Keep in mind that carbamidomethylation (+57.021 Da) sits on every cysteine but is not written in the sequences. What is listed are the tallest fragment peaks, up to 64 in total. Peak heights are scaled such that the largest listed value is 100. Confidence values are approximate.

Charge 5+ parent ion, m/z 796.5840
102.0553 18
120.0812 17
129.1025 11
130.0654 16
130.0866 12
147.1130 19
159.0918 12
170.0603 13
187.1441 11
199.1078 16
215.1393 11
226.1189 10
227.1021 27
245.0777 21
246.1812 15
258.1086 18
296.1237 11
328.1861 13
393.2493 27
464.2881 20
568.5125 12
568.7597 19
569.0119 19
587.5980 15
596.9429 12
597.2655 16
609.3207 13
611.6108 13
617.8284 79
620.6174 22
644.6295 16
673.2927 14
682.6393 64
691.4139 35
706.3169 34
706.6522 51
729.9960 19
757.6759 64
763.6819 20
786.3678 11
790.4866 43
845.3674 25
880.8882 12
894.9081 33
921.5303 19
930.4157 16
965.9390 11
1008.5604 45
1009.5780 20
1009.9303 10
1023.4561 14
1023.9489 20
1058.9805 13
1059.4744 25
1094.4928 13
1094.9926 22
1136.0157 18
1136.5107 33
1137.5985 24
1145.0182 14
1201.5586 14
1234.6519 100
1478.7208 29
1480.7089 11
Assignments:
| m/z | ion |
|---|---|
| 147.1130 | y1 |
| 246.1812 | y2 |
| 393.2493 | y3 |
| 464.2881 | y4 |
| 691.4139 | y6 |
| 790.4866 | y7 |
| 921.5303 | y8 |
| 1008.5604 | y9 |
| 1137.5985 | y10 |
| 1234.6519 | y11 |
| 617.8284 | y11^2 |
| 1478.7208 | y13 |
| 845.3674 | b15^2 |
| 894.9081 | b16^2 |
| 596.9429 | b16^3 |
| 930.4157 | b17^2 |
| 620.6174 | b17^3 |
| 965.9390 | b18^2 |
| 1023.4561 | b19^2 |
| 682.6393 | b19^3 |
| 1058.9805 | b20^2 |
| 706.3169 | b20^3 |
| 1094.4928 | b21^2 |
| 729.9960 | b21^3 |
| 1145.0182 | b22^2 |
| 763.6819 | b22^3 |
| 1201.5586 | b23^2 |
| 129.1025 | y1-H2O |
| 130.0866 | y1-NH3 |
| 609.3207 | y11-NH3^2 |
| 1136.0157 | b22-H2O^2 |
| 1136.5107 | b22-NH3^2 |
| 187.1441 | int. TL-CO |
| 199.1078 | int. EP-CO |
| 215.1393 | int. TL |
| 227.1021 | int. EP |
| 245.0777 | int. DE |
| 258.1086 | int. AAD |
| 328.1861 | int. LVD |
| 102.0553 | E immonium |
| 120.0812 | F immonium |
| 706.6522 | b20^3 M+1 |
| 1023.9489 | b19^2 M+1 |
| 1059.4744 | b20^2 M+1 |
| 1094.9926 | b21^2 M+1 |
ID: SRNPGKDDCAKEEMAVAADAATLVDEPESMVNLAFVK
Conf.: 99%
Modifications: only the fixed ones
Calculated mass: 3977.8809 Da
Matched intensity: 78%
Protein match: Ubiquitin carboxyl-terminal hydrolase 19 (USP19, O94966)
Location: 250-286

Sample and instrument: Taxon: Homo sapiens. The sample: extract: whole proteome; method: triplex SILAC (light/medium/heavy), basic reversed-phase fractionation, Q Exactive; silac mix: light DMSO, medium lenalidomide 1 uM, heavy lenalidomide 10 uM; fraction: 05. Digestion: trypsin. Fragmented using HCD.